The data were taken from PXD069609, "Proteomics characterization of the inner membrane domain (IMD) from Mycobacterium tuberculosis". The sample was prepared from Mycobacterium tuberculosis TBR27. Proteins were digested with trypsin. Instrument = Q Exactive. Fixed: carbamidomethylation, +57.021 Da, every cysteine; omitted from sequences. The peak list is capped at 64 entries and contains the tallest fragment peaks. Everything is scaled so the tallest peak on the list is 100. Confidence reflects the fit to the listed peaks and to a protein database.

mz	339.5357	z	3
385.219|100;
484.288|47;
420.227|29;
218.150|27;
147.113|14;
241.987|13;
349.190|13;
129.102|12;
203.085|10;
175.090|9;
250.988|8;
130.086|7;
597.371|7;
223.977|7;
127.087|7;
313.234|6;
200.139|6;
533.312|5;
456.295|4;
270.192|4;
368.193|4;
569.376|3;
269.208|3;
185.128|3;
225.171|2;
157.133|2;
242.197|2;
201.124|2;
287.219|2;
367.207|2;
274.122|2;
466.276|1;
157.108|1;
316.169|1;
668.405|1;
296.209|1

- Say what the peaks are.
  385.22 -> b3, 484.29 -> b4, 420.23 -> y4, 218.15 -> y2, 147.11 -> y1, 349.19 -> y3, 129.10 -> y1-H2O, 203.09 -> internal AM, 175.09 -> internal AM-CO, 130.09 -> y1-NH3, 597.37 -> b5, 127.09 -> b2-NH3++, 200.14 -> y2-H2O, 533.31 -> y5, 456.30 -> a4, 270.19 -> b2, 368.19 -> b3-NH3, 569.38 -> a5, 185.13 -> internal LA, 157.13 -> internal LA-CO, 242.20 -> a2, 201.12 -> y2-NH3, 367.21 -> b3-H2O, 274.12 -> internal AMA, 466.28 -> b4-H2O, 316.17 -> internal LAM, 668.41 -> b6

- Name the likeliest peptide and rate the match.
  RLDVLAMAK 0.99

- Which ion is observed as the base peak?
  What appears at m/z 385.219 is b3, namely the first 3 residues (RLD), charge 1+.

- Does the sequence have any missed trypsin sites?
  Yes, 1: after R1.

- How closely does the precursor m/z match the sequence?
  Theory gives m/z 339.5356; the error is then +0.4 ppm.